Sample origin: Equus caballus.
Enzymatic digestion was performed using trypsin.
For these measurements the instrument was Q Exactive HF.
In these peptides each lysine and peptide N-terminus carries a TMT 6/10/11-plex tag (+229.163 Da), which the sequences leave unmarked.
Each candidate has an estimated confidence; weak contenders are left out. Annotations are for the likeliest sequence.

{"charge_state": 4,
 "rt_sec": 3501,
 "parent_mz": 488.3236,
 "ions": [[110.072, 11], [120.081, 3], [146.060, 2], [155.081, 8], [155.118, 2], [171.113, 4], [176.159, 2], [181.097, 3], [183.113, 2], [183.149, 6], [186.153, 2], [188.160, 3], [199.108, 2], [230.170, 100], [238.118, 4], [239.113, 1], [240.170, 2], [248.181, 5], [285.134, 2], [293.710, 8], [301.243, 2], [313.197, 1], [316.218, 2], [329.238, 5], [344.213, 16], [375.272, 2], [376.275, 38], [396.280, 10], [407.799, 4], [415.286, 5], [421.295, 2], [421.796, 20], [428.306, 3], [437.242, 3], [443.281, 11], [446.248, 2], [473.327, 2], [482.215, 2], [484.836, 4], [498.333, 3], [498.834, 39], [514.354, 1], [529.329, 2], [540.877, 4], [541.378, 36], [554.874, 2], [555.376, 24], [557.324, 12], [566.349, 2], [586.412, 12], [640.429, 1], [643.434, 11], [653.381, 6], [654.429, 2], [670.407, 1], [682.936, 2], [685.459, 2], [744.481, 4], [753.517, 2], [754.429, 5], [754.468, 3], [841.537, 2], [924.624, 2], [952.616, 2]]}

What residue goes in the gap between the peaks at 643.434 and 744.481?
The interval measures 101.047 and matches threonine (T), residue mass 101.048.

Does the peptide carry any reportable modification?
No modifications to list.

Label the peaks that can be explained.
m/z 376.275: y1 +K
m/z 586.412: y3 +PI
m/z 293.710: y3++
m/z 643.434: y4 +G
m/z 744.481: y5 +T
m/z 841.537: y6 +P
m/z 329.238: b1 +V
m/z 428.306: b2 +V
m/z 421.796: b4++ +GK
m/z 498.834: b6++ +PG
m/z 555.376: b7++ +I
m/z 654.429: b9++ +PT
m/z 682.936: b10++ +G
m/z 301.243: a1
m/z 514.354: int VGK
m/z 230.170: intact tag

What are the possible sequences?
VVGKPGIPTGPIK (prob. 0.99)

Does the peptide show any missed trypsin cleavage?
None.